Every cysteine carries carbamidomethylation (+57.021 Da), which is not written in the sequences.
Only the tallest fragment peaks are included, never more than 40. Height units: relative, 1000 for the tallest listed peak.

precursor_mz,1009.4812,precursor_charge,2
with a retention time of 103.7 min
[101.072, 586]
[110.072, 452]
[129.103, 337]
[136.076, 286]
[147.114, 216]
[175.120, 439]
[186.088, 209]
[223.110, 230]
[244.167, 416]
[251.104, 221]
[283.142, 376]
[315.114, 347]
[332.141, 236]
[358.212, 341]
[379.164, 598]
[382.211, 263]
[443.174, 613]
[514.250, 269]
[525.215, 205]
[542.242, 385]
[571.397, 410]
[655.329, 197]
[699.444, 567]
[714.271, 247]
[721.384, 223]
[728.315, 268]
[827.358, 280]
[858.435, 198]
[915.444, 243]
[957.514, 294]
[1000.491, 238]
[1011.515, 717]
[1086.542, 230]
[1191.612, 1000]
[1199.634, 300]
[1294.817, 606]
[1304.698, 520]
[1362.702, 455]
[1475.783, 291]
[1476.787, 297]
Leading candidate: STN[+0.9840]GDTHLGGEDFDIALVR
Certainty: likely
Measured neutral mass: 2016.948 Da
Fragment matches:
1191.612: y11
1304.698: y12
110.072: imm H
175.120: y1
571.397: y5
827.358: b8
714.271: b7
915.444: y17++
721.384: y13++

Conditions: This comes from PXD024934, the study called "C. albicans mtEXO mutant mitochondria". This sample is of Candida albicans origin. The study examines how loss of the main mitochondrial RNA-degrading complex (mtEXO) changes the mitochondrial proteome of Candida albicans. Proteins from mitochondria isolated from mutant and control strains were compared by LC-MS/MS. Proteolysis: trypsin. Setup: LTQ Orbitrap Elite, HCD.